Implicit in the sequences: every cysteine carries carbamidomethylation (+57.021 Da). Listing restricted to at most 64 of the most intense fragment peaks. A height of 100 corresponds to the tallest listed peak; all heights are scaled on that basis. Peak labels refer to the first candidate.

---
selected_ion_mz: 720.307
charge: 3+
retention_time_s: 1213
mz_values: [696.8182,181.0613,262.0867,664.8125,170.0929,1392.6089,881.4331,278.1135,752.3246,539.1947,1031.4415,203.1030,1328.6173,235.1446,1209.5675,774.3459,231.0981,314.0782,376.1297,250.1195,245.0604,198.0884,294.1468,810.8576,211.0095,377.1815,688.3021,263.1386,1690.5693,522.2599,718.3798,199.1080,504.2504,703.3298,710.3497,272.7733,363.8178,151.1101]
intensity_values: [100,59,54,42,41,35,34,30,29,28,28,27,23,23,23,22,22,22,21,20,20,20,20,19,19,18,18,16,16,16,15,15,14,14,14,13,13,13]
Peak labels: y11^2 at 696.8182, b2 at 262.0867, y11-64^2 at 664.8125, y11 at 1392.6089, internal NY at 278.1135, y12-18^2 at 752.3246, b4 at 539.1947, y8 at 1031.4415, y11-64 at 1328.6173, internal YV-28 at 235.1446, y6 at 774.3459, b3 at 376.1297, internal NY-28 at 250.1195, b2-17 at 245.0604, b2-64 at 198.0884, y2 at 294.1468, y13^2 at 810.8576, internal NYV at 377.1815, y11-17^2 at 688.3021, internal YV at 263.1386, y4 at 522.2599, internal PT at 199.1080, y4-18 at 504.2504, y6-64 at 710.3497
Ranked matches:
1) NM(ox)NYVEPTYEQHDDIM(ox)K	99%
PTMs: oxidation on M2 and oxidation on M16; Chemical formula: C91H135N23O34S2; Matched intensity: 66%; Backbone bonds with an ion: 8 of 16; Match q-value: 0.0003; Measured neutral mass: 2157.899 Da

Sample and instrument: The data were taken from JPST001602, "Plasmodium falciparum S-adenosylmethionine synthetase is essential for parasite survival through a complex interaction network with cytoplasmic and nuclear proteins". Sample details: organism: Plasmodium falciparum; strain: NF54; extract: streptavidin pull-down of biotinylated proteins; method: nanoLC-MS/MS Orbitrap Exploris 480 DDA positive mode. The proteins underwent trypsin digestion. Ion dissociation was performed by HCD.